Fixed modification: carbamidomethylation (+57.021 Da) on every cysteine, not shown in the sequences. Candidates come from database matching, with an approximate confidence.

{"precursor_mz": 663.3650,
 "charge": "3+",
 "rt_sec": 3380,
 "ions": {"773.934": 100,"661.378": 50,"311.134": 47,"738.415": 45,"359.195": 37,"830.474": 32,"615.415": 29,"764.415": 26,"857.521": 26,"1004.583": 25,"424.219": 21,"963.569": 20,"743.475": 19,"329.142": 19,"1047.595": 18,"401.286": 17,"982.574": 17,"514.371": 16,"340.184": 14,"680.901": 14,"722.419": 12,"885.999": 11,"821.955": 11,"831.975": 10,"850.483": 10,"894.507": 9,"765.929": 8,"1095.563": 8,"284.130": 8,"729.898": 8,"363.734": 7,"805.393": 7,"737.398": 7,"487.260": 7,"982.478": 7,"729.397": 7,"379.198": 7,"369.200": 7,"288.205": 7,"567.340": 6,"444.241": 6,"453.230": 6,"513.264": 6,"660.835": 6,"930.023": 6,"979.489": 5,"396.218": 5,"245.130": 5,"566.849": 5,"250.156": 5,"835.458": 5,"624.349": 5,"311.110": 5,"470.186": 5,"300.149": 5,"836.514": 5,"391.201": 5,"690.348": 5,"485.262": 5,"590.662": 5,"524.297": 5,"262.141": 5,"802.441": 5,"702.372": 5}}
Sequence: EAQLADLDKFNQTLILR (prob. 0.99)
Modified residues: none; Error: -0.3 ppm; Bonds covered: 15 of 16; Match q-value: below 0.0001; Precursor neutral mass: 1987.073 Da; Residues whose order the peaks leave open: L16-R17
Fragment annotation: {"288.205": "y2", "311.134": "b3-18", "329.142": "b3", "363.734": "y6-17^2+", "401.286": "y3", "424.219": "b4-18", "513.264": "b5", "514.371": "y4", "566.849": "y9^2+", "615.415": "y5", "624.349": "y10^2+", "680.901": "y11^2+", "729.397": "y12-18^2+", "729.898": "y12-17^2+", "738.415": "y12^2+", "743.475": "y6", "773.934": "y13^2+", "821.955": "y14-17^2+", "830.474": "y14^2+", "857.521": "y7", "885.999": "y15-17^2+", "894.507": "y15^2+", "930.023": "y16^2+", "1004.583": "y8"}

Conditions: The sample comes from Arabidopsis thaliana. Experimental condition: extract: IgG bead affinity purification, in-gel tryptic digest. The sample was digested using trypsin. Acquisition instrument: maXis.